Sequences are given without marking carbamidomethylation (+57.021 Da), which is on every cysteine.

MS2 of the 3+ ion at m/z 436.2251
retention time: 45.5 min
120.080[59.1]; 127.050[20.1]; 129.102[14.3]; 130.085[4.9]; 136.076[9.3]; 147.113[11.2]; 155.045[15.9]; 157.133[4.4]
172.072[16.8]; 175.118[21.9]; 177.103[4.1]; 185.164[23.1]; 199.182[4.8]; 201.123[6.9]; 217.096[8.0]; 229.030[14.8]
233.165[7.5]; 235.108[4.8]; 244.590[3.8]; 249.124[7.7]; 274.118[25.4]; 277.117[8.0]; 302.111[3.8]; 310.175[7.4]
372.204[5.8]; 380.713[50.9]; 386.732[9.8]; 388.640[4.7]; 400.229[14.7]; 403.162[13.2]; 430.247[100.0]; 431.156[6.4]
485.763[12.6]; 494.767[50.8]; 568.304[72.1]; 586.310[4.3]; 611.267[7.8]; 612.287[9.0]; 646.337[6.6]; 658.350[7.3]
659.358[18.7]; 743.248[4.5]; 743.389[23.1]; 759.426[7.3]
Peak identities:
175.118: y1
400.229: y3
380.713: y6^2+
430.247: y7^2+
494.767: y8^2+
568.304: y9^2+
172.072: b2
743.389: y6-NH3
372.204: y6-NH3^2+
485.763: y8-H2O^2+
155.045: b2-NH3
302.111: b3-NH3
431.156: b4-NH3
249.124: int. FE-CO
277.117: int. FE
120.080: imm. F
Leading candidate: GNFEVGFRPQR
Posterior probability: 0.99
Alternatives: none close
Molecular formula: C58H87N19O16
Precursor error: -3.3 ppm
Intensity explained: 64%
Bonds covered: 6 of 10
Protein: Kinase non-catalytic C-lobe domain-containing protein 1 (KNDC1, Q76NI1)
Residues the ladder does not order: G1-N2, G6-R8, P9-Q10

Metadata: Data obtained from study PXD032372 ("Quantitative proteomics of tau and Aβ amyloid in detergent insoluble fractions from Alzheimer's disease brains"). Species of origin: Homo sapiens. Sample details: material: frontal cortex; clinical group: Alzheimer's disease. Proteolytic enzyme: trypsin. The fragmentation method was HCD, and the measurements were made on Orbitrap Eclipse.